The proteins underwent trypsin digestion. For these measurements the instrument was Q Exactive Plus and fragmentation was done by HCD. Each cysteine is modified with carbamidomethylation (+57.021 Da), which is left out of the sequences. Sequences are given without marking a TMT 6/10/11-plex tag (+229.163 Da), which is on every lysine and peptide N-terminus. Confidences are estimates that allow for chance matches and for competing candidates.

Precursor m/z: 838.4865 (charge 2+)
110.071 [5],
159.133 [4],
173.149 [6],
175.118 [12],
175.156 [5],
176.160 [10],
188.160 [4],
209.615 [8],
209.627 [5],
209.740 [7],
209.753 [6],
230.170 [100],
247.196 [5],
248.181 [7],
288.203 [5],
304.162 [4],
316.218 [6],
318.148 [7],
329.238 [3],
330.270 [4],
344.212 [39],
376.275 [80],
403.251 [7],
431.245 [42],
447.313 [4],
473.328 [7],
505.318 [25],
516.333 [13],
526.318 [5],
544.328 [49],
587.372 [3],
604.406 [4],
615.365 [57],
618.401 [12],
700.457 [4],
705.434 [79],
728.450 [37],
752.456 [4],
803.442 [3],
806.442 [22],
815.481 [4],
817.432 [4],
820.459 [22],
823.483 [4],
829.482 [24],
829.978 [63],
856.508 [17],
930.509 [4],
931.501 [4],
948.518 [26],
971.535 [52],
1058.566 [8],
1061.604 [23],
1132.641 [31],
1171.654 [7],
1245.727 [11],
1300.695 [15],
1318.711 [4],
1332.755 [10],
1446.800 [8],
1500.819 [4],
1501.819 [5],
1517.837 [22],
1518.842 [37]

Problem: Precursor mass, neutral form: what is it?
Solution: The neutral mass is 1674.958 Da, from (m/z − 1.00728) × 2.

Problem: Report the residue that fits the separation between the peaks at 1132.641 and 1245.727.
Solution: The spacing comes out at 113.086. That corresponds to leucine or isoleucine (L/I), residue mass 113.084.

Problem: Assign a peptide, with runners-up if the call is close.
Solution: NSLALQDSLEK
Match confidence: confident

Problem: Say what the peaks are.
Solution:
ion	m/z
y1	376.275
y2	505.318
y3	618.401
y4	705.434
y5	820.459
y6	948.518
y7	1061.604
y8	1132.641
y9	1245.727
y10	1332.755
b1	344.212
b2	431.245
b3	544.328
b4	615.365
b5	728.450
b6	856.508
b7	971.535
b8	1058.566
b9	1171.654
b10	1300.695
y6-18	930.509
y6-17	931.501
b3-18	526.318
a1	316.218
a2	403.251
a3	516.333
a4	587.372
a5	700.457
precursor-18^2	829.482
precursor-17^2	829.978
cleaved tag	230.170

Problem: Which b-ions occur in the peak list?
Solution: b1, b2, b3, b4, b5, b6, b7, b8, b9 and b10.